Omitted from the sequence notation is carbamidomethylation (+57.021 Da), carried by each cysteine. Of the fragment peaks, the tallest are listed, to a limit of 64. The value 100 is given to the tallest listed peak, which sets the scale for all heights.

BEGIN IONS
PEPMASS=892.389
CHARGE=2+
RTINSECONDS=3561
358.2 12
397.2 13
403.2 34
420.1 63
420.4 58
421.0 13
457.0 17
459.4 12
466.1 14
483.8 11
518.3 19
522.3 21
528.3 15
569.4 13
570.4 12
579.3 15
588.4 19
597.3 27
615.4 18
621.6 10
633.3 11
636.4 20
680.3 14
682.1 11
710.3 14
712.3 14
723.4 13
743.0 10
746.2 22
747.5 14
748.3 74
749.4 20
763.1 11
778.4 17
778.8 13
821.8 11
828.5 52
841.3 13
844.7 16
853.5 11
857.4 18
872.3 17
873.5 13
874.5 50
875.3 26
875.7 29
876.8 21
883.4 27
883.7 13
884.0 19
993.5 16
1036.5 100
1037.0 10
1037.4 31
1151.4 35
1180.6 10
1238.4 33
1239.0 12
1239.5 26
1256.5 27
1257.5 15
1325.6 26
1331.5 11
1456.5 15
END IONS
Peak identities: 522.3 = y4, 636.4 = y5 +N, 723.4 = y6 +S, 1036.5 = y9 +PSE, 1151.4 = y10 +D, 1238.4 = y11 +S, 1325.6 = y12 +S, 1456.5 = y13 +M, 778.4 = y14^2 +V, 459.4 = b4, 633.3 = b6 +SS, 748.3 = b7 +D, 528.3 = b5-H2O, 615.4 = b6-H2O, 518.3 = a5, 883.4 = prec-H2O^2, 749.4 = b7 13C
First choice: VEVMSSDPSESNPYSR
Match probability: 0.99
Alternative assignments: none in contention
Chemical formula: C73H114N20O30S
Theoretical neutral mass: 1782.7730 Da
Intensity explained: 34%
Bonds covered: 9 of 15
From protein: Ubiquitin-like modifier-activating enzyme 5 (AB1Y20_004122, A0AB34J9L0)

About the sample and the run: The sample analysed here came from Prymnesium parvum. Conditions of this sample: strain: 12B1; material: lyophilized cell pellet; extract: tryptic peptides (urea/SDS lysate). Proteolysis was carried out with trypsin. The measurements used Orbitrap Fusion as the mass spectrometer and CID for fragmentation. Fragments were measured at unit resolution, so match them within 0.5 m/z.